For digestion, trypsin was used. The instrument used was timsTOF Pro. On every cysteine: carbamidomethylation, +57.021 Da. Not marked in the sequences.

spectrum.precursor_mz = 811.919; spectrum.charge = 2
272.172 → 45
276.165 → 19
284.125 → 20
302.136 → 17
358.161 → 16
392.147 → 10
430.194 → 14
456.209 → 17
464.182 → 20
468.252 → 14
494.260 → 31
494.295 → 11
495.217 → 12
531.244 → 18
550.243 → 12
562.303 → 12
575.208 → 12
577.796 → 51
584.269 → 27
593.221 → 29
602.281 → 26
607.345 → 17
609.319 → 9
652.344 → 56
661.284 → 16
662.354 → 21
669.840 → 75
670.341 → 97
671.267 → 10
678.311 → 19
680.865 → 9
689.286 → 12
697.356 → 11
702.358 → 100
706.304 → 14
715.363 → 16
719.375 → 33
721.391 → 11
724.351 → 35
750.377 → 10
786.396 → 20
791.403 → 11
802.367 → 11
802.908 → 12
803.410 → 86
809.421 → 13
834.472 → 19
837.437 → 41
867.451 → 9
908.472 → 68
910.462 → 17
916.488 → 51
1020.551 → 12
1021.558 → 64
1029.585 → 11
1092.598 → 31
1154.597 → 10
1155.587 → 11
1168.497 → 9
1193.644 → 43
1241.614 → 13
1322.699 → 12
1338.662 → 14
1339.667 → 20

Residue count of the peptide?
Residue count: 15.

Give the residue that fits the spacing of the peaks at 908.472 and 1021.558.
Gap of 113.086 observed, consistent with residue mass 113.084 for leucine or isoleucine (L/I).

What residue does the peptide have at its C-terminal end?
Lysine (K)

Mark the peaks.
494.295 = y4, 609.319 = y5, 724.351 = y6, 837.437 = y7, 908.472 = y8, 1021.558 = y9, 1092.598 = y10, 1193.644 = y11, 302.136 = b3, 430.194 = b4, 531.244 = b5, 602.281 = b6, 715.363 = b7, 786.396 = b8, 652.344 = y12-H2O²⁺, 284.125 = b3-H2O, 584.269 = b6-H2O, 697.356 = b7-H2O, 802.908 = p-H2O²⁺, 803.410 = p-NH3²⁺

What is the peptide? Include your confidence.
DSVQTALALDDSLFK - confident
Likely also present: IAVPSPFTFTIGDTR/2 at m/z 811.43, with 276.165 = y2, 809.421 = y7, 910.462 = y8, 1241.614 = y11, 1338.662 = y12